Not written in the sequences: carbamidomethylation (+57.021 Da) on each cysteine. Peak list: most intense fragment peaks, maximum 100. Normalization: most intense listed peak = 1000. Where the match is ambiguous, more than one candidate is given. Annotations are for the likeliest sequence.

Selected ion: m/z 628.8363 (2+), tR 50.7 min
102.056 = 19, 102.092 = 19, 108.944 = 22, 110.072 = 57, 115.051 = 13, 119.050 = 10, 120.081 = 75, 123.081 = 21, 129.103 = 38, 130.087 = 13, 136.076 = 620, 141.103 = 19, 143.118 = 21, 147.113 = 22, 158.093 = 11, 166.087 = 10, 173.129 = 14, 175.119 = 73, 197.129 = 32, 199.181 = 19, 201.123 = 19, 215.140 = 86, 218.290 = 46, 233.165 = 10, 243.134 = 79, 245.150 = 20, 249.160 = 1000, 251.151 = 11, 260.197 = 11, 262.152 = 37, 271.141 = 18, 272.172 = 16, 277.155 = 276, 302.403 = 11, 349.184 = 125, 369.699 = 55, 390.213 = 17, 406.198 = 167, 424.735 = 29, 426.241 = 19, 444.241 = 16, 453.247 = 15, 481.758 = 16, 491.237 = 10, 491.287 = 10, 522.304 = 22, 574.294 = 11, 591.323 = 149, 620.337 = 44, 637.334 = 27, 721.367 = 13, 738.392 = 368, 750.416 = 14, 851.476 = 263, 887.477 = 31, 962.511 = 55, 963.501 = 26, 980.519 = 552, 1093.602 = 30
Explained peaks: 102.06 immonium E | 120.08 immonium F | 136.08 immonium Y | 158.09 y1-NH3+ | 175.12 y1+ | 215.14 int. IE-CO | 243.13 int. IE | 249.16 a2+ | 262.15 y2+ | 277.16 b2+ | 349.18 y3+ | 369.70 y5++ | 390.21 int. FK[GG] | 406.20 b3+ | 426.24 y6++ | 481.76 y7-H2O++ | 574.29 y4-NH3+ | 591.32 y4+ | 721.37 y5-NH3+ | 738.39 y5+ | 851.48 y6+ | 962.51 y7-H2O+ | 980.52 y7+ | 1093.60 y8+
Top hit: YIEIFK[GG]SSR
Assignment confidence: 0.99
Other candidates: none
Mods: a diglycine remnant of ubiquitin on K6
Intensity explained: 85%
Cleavages seen: 8 of 8
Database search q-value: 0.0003
Residues whose order the peaks leave open: none

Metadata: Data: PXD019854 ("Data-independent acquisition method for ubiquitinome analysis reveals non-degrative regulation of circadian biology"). Organism(s): Homo sapiens. Recorded for this sample: strain: U2OS; material: cells; treatment: MG132 (proteasome inhibitor); dose: 10 µM; time: 4 h; medium: DMEM with 10% fetal bovine serum; extract: diGly (K-ε-GG) antibody enrichment; fraction: pool P2. Proteolysis was carried out with trypsin. Acquisition: HCD on Q Exactive.